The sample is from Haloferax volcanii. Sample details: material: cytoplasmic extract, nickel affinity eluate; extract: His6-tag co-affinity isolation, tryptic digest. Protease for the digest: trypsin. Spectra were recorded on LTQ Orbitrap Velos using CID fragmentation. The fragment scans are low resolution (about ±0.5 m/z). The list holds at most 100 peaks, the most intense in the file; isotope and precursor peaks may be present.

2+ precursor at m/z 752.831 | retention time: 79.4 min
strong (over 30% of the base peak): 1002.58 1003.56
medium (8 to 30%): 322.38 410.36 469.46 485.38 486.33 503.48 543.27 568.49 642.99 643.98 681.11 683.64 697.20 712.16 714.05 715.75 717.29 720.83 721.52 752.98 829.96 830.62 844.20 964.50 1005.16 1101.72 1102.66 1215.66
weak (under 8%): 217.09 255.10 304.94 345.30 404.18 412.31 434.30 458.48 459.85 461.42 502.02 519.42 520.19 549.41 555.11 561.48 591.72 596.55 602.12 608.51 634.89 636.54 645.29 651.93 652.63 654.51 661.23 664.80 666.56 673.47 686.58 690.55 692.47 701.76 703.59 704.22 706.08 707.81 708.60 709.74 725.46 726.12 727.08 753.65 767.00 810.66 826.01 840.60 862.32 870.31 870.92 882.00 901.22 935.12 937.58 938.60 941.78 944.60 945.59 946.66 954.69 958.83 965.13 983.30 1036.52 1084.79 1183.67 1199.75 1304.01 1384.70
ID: MASNVGDM[Oxidation]DVFFR
Assignment confidence: 99%
Elemental formula: C64H97N17O21S2; Backbone bonds with an ion: 10 of 12; From protein: Methylmalonyl Co-A mutase-associated GTPase MeaB (meaB, A0A558G8S4); Neutral mass: 1503.647 Da; Order taken from the database: M1-A2, F12-R13
Peak identities:
- 322.38: y2
- 469.46: y3
- 485.38: b5-H2O
- 486.33: b5-NH3
- 503.48: b5
- 568.49: y4
- 642.99: y11-H2O++
- 651.93: y11++
- 666.56: y5-NH3
- 683.64: y5
- 830.62: y6
- 937.58: b9
- 945.59: y7
- 1002.58: y8
- 1003.56: y8 iso1
- 1036.52: b10
- 1101.72: y9
- 1102.66: y9 iso1
- 1183.67: b11
- 1215.66: y10